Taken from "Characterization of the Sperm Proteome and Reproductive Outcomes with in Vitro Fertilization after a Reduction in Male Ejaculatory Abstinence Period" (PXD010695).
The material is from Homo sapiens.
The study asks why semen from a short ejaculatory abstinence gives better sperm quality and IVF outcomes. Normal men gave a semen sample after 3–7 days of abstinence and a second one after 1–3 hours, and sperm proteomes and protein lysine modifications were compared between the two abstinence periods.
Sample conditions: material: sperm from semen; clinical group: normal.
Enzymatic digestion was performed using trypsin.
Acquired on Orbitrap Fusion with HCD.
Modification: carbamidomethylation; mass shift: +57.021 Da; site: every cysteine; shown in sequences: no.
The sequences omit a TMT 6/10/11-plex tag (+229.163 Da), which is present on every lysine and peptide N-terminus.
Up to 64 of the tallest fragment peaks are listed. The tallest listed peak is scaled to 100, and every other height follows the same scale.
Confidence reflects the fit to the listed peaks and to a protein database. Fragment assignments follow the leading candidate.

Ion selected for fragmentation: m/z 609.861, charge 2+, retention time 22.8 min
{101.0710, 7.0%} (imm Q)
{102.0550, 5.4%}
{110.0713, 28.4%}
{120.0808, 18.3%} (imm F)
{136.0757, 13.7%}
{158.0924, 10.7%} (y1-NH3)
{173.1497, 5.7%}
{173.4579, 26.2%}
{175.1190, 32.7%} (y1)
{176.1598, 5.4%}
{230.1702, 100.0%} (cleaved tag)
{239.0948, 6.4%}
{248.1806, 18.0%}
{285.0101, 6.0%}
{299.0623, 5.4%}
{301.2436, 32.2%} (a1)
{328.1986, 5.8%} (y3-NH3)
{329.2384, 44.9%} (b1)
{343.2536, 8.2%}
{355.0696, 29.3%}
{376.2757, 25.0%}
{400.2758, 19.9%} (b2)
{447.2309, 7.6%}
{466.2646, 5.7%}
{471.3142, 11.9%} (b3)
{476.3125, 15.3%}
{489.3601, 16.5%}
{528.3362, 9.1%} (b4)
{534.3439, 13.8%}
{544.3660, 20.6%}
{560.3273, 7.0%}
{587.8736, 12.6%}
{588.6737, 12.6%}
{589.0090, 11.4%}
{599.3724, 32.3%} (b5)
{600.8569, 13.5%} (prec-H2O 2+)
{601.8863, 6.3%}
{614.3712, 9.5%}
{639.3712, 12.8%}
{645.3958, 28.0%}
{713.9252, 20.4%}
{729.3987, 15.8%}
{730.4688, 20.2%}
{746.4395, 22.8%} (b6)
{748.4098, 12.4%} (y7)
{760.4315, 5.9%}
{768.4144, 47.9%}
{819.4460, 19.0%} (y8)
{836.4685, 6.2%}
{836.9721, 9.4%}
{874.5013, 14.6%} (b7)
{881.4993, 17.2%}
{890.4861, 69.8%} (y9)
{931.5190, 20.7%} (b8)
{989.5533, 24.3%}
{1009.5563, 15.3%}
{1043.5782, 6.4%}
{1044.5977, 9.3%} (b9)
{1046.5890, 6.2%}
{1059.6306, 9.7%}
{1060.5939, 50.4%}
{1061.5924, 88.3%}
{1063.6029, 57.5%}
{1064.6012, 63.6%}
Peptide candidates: {"VAAGAFQGLR": "99%"}
Elemental formula: C52[13C]4H92N15[15N]O14
Share of listed intensity explained: 38%